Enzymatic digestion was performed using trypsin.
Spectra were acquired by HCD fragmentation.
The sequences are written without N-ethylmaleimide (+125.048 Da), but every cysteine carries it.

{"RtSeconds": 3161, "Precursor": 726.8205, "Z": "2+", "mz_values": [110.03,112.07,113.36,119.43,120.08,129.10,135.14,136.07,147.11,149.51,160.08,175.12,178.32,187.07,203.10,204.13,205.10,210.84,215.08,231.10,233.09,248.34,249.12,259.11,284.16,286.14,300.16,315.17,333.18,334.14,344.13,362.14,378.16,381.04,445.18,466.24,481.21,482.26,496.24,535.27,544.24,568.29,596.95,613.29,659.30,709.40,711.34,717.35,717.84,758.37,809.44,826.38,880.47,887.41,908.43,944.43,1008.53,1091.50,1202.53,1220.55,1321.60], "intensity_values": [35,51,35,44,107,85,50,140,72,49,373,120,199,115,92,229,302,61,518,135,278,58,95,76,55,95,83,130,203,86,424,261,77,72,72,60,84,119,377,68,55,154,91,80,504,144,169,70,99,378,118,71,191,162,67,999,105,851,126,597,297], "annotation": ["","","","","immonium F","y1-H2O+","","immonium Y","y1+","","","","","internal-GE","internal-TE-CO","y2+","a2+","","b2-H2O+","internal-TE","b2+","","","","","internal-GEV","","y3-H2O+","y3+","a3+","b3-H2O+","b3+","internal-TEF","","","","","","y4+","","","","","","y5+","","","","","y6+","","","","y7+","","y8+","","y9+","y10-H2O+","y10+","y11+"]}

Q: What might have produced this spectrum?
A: {"MTEFGEVYYEGK": "99%"}

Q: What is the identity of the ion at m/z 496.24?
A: m/z 496.24: y4+, the last 4 residues (YEGK), charge 1+.